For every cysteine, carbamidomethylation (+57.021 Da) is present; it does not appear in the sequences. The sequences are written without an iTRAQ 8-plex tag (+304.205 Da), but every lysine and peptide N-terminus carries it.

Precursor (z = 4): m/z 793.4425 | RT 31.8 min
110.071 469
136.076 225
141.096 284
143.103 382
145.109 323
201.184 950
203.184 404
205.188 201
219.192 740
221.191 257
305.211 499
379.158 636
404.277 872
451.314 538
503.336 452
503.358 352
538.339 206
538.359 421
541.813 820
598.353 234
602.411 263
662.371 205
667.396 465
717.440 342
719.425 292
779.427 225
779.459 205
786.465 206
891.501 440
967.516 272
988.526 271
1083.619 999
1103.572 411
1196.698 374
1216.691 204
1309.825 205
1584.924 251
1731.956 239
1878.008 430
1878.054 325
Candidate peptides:
#1 VVVDSSPDLPVHSIQVQVSNVESK (90%)
Modified residues: only the fixed ones
Molecular formula: C125[13C]14H232N36[15N]2O45
Precursor error: -1.1 ppm
Bonds covered: 11 of 23
Source protein: D-3-phosphoglycerate dehydrogenase (Ahy_B04g068939, A0A444ZB77)
Location: 494-517
Order not shown by the fragments: P7-D8, L9-Q15, V16-V18, S19-V21
Peak annotations: {"b(1)": 404.277, "y(1)": 451.314, "tag ion": 305.211, "immonium H": 110.071, "y(3)": 667.396, "b(2)": 503.336, "b(6)": 891.501, "b(15)": 1878.008, "b(8)": 1103.572, "b(4)": 717.440, "y(6)": 967.516, "b(3)": 602.411, "b(14)-H2O": 1731.956, "y(2)": 538.339, "b(5)-H2O": 786.465}

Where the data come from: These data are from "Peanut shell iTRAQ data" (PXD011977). The analysed material came from Arachis hypogaea. The sample: run type: fraction series; material: shell; extract: high-pH reversed-phase peptide fraction; itraq channels: mixed treatment conditions. For digestion, trypsin was used. The peptides were measured on TripleTOF 5600.